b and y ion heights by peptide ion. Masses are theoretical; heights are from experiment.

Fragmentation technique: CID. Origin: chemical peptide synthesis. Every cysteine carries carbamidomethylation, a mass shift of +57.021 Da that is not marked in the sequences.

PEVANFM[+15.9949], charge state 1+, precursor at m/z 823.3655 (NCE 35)
313.122 180 y2
326.171 130 b3
397.208 180 b4
427.165 180 y3
498.202 230 y4
511.251 300 b5
597.270 290 y5
658.320 999 b6
726.313 20 y6

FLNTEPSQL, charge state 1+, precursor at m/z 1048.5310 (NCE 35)
347.193 20 y3
375.203 10 b3
444.245 999 y4
476.250 20 b4
573.288 70 y5
605.293 290 b5
674.336 50 y6
702.346 20 b6
788.378 100 y7
789.378 40 b7
901.463 10 y8
917.436 400 b8

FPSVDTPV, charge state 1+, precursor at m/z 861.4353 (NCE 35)
316.187 20 y3
431.214 50 y4
530.282 30 y5
546.256 190 b5
617.314 20 y6
647.304 599 b6
714.367 30 y7
744.356 999 b7

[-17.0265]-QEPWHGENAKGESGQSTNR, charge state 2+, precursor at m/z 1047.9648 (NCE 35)
390.210 20 y3
477.242 70 y4
524.214 20 b4
532.260 30 y10 2+
605.300 30 y5
661.273 320 b5
662.322 260 y6
718.294 170 b6
749.354 470 y7
786.362 619 y15 2+
847.337 250 b7
878.396 140 y8
879.401 100 y16 2+
903.888 20 b17 2+
927.927 999 y17 2+
935.418 999 y9
960.909 20 b18 2+
961.380 230 b8
1032.417 240 b9
1063.513 270 y10
1134.550 210 y11
1160.512 370 b10
1217.533 20 b11
1248.593 300 y12
1346.576 230 b12
1377.635 120 y13
1433.608 50 b13
1434.657 839 y14
1490.630 20 b14
1571.716 60 y15
1618.688 60 b15
1705.720 10 b16
1920.811 30 b18

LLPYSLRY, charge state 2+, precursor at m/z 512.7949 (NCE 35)
182.081 20 y1
227.175 80 b2
399.711 999 y6 2+
422.258 20 b7 2+
798.414 260 y6
843.509 20 b7

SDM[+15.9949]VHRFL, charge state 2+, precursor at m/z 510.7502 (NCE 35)
203.066 23 b2
279.170 182 y2
286.669 45 y4 2+
336.203 45 y5 2+
350.102 250 b3
371.669 340 b6 2+
409.721 999 y6 2+
435.271 772 y3
445.203 795 b7 2+
449.170 114 b4
467.234 182 y7 2+
572.330 840 y4
586.229 295 b5
671.399 318 y5
742.330 272 b6
818.434 45 y6
889.398 23 b7

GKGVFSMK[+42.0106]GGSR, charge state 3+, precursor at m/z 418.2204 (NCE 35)
175.119 20 y1
186.124 50 b2
243.145 10 b3
245.145 10 b5 2+
262.151 20 y2
273.653 260 y5 2+
319.172 100 y3
339.174 190 y6 2+
342.214 150 b4
354.181 90 b7 2+
376.194 999 y4
382.690 280 y7 2+
439.234 569 b8 2+
456.224 240 y8 2+
467.744 100 b9 2+
489.282 120 b5
505.758 30 y9 2+
534.269 90 y10 2+
539.771 40 b11 2+
546.299 250 y5
576.314 120 b6
677.340 10 y6
707.354 100 b7

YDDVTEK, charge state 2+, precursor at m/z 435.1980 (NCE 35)
147.113 50 y1
276.155 50 y2
279.098 420 b2
377.203 320 y3
394.124 180 b3
476.271 90 y4
493.193 60 b4
591.298 999 y5
594.241 20 b5
706.325 370 y6
723.283 30 b6

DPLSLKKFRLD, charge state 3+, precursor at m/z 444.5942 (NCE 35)
326.171 77 b3
339.700 154 y5 2+
403.748 77 y6 2+
460.290 154 y7 2+
503.806 768 y8 2+
550.298 307 y4
560.348 999 y9 2+
608.874 307 y10 2+
678.393 77 y5

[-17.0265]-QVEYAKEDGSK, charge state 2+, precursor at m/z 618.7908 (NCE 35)
211.108 90 b2
234.145 30 y2
291.166 599 y3
332.169 20 y6 2+
340.150 250 b3
351.676 20 b6 2+
367.688 10 y7 2+
406.193 330 y4
449.219 579 y8 2+
503.214 410 b4
513.741 230 y9 2+
535.236 509 y5
545.738 40 b10 2+
563.275 20 y10 2+
574.251 200 b5
663.331 709 y6
702.346 20 b6
734.368 999 y7
831.388 200 b7
897.431 310 y8
946.415 839 b8
1003.437 20 b9
1026.474 50 y9
1090.469 110 b10